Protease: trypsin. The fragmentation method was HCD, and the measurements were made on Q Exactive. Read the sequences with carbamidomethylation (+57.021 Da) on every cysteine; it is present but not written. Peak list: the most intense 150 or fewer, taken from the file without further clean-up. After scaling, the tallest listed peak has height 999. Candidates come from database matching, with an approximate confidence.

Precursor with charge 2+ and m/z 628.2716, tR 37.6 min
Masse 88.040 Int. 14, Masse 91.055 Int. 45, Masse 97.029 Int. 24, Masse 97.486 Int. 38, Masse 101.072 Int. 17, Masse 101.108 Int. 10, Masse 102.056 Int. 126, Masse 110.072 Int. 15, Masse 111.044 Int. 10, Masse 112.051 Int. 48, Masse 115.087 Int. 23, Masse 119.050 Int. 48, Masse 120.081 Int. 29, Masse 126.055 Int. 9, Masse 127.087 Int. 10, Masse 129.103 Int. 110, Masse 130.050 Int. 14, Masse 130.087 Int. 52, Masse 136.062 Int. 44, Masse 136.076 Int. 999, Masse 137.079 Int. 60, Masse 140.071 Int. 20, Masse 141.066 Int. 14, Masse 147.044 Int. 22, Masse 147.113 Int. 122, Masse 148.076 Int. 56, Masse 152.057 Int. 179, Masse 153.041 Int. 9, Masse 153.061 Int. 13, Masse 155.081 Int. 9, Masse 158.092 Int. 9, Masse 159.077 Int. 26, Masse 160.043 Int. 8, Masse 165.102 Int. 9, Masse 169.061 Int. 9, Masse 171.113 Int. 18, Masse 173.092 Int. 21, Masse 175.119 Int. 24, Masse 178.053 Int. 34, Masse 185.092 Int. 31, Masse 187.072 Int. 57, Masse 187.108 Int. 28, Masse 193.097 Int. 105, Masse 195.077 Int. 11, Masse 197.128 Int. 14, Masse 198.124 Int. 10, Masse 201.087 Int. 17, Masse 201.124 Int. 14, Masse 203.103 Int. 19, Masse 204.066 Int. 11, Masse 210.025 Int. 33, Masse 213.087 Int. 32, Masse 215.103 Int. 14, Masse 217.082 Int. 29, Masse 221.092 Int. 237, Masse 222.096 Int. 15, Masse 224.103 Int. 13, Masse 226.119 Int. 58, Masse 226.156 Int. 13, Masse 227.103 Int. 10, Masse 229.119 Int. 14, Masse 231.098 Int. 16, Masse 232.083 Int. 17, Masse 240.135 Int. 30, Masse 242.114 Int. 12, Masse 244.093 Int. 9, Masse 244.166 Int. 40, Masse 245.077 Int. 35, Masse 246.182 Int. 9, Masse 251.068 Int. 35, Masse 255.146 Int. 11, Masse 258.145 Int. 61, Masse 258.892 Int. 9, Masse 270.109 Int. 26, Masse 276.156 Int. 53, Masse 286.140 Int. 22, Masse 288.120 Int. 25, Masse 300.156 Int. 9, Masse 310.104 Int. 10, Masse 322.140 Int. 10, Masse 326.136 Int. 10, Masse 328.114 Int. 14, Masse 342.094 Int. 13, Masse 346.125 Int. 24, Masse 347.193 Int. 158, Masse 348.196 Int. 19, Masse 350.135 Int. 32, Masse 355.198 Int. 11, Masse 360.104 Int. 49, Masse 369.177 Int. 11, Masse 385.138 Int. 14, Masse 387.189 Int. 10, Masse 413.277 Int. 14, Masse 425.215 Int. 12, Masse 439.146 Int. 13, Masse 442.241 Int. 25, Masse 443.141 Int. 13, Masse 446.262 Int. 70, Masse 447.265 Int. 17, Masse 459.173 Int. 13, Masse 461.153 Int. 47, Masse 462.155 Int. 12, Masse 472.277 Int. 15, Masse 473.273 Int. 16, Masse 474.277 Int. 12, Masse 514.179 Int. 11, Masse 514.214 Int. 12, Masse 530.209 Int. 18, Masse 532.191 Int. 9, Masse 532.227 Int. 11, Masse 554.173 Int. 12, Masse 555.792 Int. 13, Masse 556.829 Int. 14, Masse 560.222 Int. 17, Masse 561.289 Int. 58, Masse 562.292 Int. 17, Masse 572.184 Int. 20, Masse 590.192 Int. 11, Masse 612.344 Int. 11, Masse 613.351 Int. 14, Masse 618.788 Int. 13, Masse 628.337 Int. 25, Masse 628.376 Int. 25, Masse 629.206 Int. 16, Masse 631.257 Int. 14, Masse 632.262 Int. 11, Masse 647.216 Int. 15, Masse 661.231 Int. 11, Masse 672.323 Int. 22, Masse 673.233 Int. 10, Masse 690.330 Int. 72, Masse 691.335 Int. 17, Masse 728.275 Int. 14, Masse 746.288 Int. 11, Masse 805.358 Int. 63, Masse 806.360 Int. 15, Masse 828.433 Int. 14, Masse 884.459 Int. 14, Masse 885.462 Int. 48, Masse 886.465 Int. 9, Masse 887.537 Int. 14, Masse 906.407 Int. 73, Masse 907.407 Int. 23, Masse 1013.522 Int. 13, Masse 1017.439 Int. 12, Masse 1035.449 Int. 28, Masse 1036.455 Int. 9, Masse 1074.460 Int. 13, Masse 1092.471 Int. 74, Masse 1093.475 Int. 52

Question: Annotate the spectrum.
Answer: 88.040 (Imm-D), 101.108 (Imm-K), 102.056 (Imm-E), 129.103 (y1-H2O), 130.087 (y1-NH3), 136.076 (Imm-Y), 137.079 (Imm-Y iso1), 147.113 (y1), 159.077 (int. GE-CO), 169.061 (int. GE-H2O), 171.113 (int. VA), 173.092 (int. AE-CO), 187.072 (int. GE), 187.108 (int. DV-CO), 193.097 (a2), 201.087 (int. AE), 203.103 (int. ET-CO), 213.087 (int. ET-H2O), 215.103 (int. DV), 217.082 (int. TD), 221.092 (b2), 222.096 (b2 iso1), 231.098 (int. ET), 245.077 (int. DE), 258.145 (y2-H2O), 270.109 (int. GET-H2O), 276.156 (y2), 286.140 (int. DVA), 288.120 (int. GET), 300.156 (int. VAE), 322.140 (a3), 328.114 (int. ETD-H2O), 342.094 (int. DED-H2O), 346.125 (int. ETD), 347.193 (y3), 348.196 (y3 iso1), 350.135 (b3), 360.104 (int. DED), 446.262 (y4), 447.265 (y4 iso1), 459.173 (int. DEDV), 461.153 (int. TDED), 462.155 (int. TDED iso1), 561.289 (y5), 562.292 (y5 iso1), 672.323 (y6-H2O), 690.330 (y6), 691.335 (y6 iso1), 805.358 (y7), 806.360 (y7 iso1), 906.407 (y8), 907.407 (y8 iso1), 1017.439 (y9-H2O), 1035.449 (y9), 1036.455 (y9 iso1), 1074.460 (y10-H2O), 1092.471 (y10), 1093.475 (y10 iso1)

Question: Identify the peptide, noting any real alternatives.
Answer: YGETDEDVAEK
Probability: 99%

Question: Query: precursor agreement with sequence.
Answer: The m/z calculates to 628.2699, so the error is +2.8 ppm.

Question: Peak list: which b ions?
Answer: b2 and b3.

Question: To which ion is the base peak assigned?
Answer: The peak at m/z 136.076 is Imm-Y: the immonium ion of tyrosine.